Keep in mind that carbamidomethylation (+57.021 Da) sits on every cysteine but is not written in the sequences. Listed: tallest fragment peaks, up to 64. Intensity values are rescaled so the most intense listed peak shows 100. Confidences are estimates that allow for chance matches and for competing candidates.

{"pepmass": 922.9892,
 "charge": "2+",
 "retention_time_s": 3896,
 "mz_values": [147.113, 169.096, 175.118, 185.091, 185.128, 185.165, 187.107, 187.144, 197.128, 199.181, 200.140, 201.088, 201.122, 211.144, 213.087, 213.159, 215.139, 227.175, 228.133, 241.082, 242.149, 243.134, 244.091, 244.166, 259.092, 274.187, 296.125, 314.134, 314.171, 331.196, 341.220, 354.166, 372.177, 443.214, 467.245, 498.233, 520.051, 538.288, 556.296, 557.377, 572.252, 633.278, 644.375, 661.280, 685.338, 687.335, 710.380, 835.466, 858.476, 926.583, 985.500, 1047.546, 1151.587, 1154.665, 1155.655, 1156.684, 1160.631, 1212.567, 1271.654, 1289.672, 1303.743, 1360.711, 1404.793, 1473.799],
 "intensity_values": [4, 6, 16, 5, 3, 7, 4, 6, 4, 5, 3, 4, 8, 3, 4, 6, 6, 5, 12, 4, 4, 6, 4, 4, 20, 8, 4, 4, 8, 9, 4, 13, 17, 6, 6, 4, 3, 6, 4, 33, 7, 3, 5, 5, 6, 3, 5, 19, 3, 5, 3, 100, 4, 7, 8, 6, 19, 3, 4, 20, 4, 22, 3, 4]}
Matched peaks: 175.12 (y1 +R), 274.19 (y2 +V), 557.38 (y5 +GLI), 835.47 (y7 +YD), 1047.55 (y9 +PN[Deamidated]), 1160.63 (y10 +I), 1289.67 (y11 +E), 1360.71 (y12 +A), 1473.80 (y13 +L), 259.09 (b2 +EE), 372.18 (b3 +L), 556.30 (b5 +LA), 685.34 (b6 +E), 1271.65 (y11-18), 241.08 (b2-18), 354.17 (b3-18), 467.25 (b4-18), 538.29 (b5-18), 185.09 (int PN[Deamidated]-28), 185.13 (int LA), 185.17 (int IV-28), 199.18 (int LL-28), 201.09 (int AE), 211.14 (int IP), 213.09 (int PN[Deamidated]), 213.16 (int IV), 215.14 (int EL-28), 227.18 (int LL), 243.13 (int EL), 314.17 (int LAE), 661.28 (int PN[Deamidated]YDGL)
Hits: {"EELLAEIPN[Deamidated]YDGLIVR": 0.99}
Modified residues: deamidation on N9
Formula: C83H133N19O28
Calculated monoisotopic mass: 1843.9567 Da
Cleavages seen: 10 of 15
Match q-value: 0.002

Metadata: Proteins were proteolysed with trypsin. The instrument used was Orbitrap Fusion Lumos.